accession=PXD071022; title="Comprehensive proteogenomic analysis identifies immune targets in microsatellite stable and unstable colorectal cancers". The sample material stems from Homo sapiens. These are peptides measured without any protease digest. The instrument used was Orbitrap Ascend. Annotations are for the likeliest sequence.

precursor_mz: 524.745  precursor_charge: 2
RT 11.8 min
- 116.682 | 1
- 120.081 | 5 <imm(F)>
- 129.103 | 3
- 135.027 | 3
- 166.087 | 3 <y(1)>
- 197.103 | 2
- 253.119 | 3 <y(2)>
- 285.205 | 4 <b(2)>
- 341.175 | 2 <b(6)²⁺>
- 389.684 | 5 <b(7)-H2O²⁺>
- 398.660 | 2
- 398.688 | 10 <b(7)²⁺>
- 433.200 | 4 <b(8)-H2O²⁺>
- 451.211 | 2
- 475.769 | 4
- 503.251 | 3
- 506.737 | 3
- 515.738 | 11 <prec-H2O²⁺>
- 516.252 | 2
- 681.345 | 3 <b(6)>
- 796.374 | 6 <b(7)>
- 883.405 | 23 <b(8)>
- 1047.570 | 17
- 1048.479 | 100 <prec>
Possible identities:
* RKHSGDDSF | 95%
PTMs: none; Molecular formula: C43H65N15O16; Share of listed intensity explained: 81%; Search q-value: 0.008; Source protein: Serrate RNA effector molecule homolog (SRRT, Q9BXP5); Precursor neutral mass: 1047.475 Da